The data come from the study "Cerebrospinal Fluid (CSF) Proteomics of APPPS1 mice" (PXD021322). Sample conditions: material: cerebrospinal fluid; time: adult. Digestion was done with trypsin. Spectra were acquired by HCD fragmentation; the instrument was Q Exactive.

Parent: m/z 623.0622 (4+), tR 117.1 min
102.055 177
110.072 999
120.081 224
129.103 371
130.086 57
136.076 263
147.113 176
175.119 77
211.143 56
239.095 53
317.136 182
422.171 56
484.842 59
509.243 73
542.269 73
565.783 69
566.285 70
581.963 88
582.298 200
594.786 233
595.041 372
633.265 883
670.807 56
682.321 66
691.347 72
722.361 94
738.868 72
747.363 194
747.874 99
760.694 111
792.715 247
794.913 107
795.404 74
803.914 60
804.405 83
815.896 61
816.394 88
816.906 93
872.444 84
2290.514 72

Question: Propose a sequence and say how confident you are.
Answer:
* LPDDRGPLEHLYSLHIPNC(+57.02)DK (very strong, 99%)

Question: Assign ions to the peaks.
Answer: {"immonium H": 110.07, "y5": 633.27, "y20^4+i": 595.04, "y1-H2O": 129.10, "immonium Y": 136.08, "y20^3": 792.72, "y20^4": 594.79, "b13^2": 747.36, "y5^2": 317.14, "immonium E": 102.06, "y1": 147.11, "b14-H2O^2": 794.91, "b15^3": 581.96, "b15^2": 872.44, "b14-NH3^2": 795.40, "y9^2": 542.27, "b13-NH3^2": 738.87, "b10^2+i": 566.29, "b10^2": 565.78, "b14^2": 803.91, "y1-NH3": 130.09, "b2": 211.14, "y3": 422.17}